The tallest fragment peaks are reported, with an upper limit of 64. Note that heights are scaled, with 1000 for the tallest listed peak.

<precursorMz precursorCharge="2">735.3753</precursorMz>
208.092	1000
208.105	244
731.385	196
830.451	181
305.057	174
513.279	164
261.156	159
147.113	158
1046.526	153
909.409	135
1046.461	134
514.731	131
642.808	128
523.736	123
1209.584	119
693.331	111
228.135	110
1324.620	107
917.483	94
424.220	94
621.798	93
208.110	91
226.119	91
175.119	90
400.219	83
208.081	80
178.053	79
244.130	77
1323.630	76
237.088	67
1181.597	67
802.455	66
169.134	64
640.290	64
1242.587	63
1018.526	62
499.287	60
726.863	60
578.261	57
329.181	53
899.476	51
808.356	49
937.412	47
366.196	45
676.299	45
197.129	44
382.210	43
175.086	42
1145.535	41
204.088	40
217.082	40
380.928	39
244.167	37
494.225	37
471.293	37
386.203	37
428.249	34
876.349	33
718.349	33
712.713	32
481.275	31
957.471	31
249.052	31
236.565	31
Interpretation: [Carbamidomethyl]-RALDFAVSEYNK
Match confidence: weak, 40%
Close rivals: RALD[Carbamidomethyl]FAVSEYNK (very weak, 30%)
The peaks do not settle the modification site.
Observed mass: 1468.736 Da
Peak identities, assuming the first: 731.385 b6; 830.451 b7; 513.279 b4; 261.156 y2; 147.113 y1; 1046.526 b9; 1209.584 b10; 917.483 b8; 424.220 y3; 244.130 y2-17; 1323.630 b11; 1181.597 a10; 802.455 a7; 640.290 y5; 1018.526 a9; 726.863 p-17^2; 899.476 b8-18; 366.196 b6^2; 957.471 y8

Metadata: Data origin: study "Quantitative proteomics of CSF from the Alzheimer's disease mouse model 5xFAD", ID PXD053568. Sampled organism(s): Mus musculus. The study tests how amyloid pathology in the 5xFAD Alzheimer's disease mouse model changes the cerebrospinal fluid proteome, using an improved CSF collection method. CSF from 7-month-old 5xFAD mice and wild-type littermates (n = 5 each) was analysed by label-free LC-MS/MS with both data-dependent and data-independent acquisition. Sample details: material: cerebrospinal fluid. The proteins underwent trypsin digestion. For these measurements the instrument was Q Exactive HF and fragmentation was done by HCD.